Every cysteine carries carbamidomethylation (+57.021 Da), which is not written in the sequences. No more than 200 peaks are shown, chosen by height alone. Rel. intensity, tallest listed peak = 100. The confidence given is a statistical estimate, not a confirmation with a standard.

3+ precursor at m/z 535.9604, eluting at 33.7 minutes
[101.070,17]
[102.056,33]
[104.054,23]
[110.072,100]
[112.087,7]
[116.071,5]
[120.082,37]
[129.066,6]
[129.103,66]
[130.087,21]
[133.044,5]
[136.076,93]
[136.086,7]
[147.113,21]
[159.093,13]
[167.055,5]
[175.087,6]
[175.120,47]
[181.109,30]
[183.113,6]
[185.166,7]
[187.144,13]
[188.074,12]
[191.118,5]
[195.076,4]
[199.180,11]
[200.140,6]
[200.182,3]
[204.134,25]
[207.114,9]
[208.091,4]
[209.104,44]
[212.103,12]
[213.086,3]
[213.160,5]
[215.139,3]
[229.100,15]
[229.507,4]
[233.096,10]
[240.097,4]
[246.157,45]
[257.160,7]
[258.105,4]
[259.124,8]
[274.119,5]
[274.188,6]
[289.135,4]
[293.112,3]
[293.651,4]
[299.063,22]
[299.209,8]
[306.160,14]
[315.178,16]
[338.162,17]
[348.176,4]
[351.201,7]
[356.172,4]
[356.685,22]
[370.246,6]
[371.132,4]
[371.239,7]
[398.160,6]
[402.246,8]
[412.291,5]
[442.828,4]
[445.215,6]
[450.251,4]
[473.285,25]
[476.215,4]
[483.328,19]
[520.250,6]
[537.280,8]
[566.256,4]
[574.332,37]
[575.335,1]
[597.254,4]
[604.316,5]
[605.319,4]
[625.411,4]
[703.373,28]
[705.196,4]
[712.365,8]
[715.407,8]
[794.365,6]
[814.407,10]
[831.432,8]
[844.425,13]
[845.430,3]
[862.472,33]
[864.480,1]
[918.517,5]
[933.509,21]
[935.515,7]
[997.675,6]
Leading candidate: KAVLAYEQETAQVR
Est. probability: 99%
PTMs: none
Formula: C70H116N20O23
Calculated mass: 1604.8522 Da
Intensity explained: 29%
Cleavages seen: 11 of 13
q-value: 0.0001
Precursor neutral mass: 1604.859 Da
Order not shown by the fragments: K1-A2, Y6-E7
Peak labels:
* 175.120 = y1
* 274.188 = y2
* 402.246 = y3
* 473.285 = y4
* 574.332 = y5
* 703.373 = y6
* 831.432 = y7
* 200.140 = b2
* 299.209 = b3
* 412.291 = b4
* 483.328 = b5
* 257.160 = y2-NH3
* 814.407 = y7-NH3
* 183.113 = b2-NH3
* 101.070 = immonium Q
* 102.056 = immonium E
* 112.087 = immonium R-NH3
* 136.076 = immonium Y
* 575.335 = y5 M+1

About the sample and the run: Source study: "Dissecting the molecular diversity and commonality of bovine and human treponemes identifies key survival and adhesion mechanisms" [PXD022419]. Sample conditions: organism: Treponema sp. T19; material: cell pellet. Proteins were digested with trypsin. Analysis was carried out on Q Exactive.